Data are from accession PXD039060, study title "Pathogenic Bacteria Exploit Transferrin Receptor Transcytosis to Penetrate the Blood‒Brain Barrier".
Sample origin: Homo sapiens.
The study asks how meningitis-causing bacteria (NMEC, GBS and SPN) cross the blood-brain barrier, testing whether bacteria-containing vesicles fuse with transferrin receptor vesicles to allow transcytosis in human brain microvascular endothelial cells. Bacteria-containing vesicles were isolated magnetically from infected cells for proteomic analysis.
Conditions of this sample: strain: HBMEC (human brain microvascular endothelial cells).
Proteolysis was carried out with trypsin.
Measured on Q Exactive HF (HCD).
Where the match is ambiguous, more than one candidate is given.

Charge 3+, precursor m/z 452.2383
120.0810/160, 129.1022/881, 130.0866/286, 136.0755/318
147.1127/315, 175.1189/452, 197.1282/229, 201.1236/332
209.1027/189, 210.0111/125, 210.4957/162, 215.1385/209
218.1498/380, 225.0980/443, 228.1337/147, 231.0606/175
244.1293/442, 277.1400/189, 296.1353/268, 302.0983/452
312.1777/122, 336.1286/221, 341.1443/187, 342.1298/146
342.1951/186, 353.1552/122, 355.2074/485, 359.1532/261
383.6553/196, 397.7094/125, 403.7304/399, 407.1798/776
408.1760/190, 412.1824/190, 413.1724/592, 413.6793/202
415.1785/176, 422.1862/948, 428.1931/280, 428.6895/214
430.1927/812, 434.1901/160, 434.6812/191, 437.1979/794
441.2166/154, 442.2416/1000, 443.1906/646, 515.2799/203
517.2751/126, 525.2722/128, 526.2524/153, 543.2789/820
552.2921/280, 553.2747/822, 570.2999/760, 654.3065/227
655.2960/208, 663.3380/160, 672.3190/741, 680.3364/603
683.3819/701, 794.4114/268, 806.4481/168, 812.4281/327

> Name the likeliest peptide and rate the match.
KDDALELQSHAK
Match probability: 0.99

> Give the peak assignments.
* 129.1022 = y1-H2O
* 130.0866 = y1-NH3
* 147.1127 = y1
* 201.1236 = y2-NH3
* 209.1027 = int. HA
* 218.1498 = y2
* 225.0980 = int. SH
* 231.0606 = int. DD
* 244.1293 = b2
* 277.1400 = y5-NH3(2+)
* 296.1353 = int. SHA
* 302.0983 = int. DDA
* 341.1443 = b3-H2O
* 342.1298 = b3-NH3
* 342.1951 = y6(2+)
* 353.1552 = int. QSH
* 355.2074 = y3
* 359.1532 = b3
* 397.7094 = y7-H2O(2+)
* 412.1824 = b4-H2O
* 430.1927 = b4
* 442.2416 = y4
* 515.2799 = a5
* 525.2722 = b5-H2O
* 526.2524 = b5-NH3
* 543.2789 = b5
* 552.2921 = y5-H2O
* 553.2747 = y5-NH3
* 570.2999 = y5
* 654.3065 = b6-H2O
* 655.2960 = b6-NH3
* 672.3190 = b6
* 683.3819 = y6
* 794.4114 = y7-H2O
* 812.4281 = y7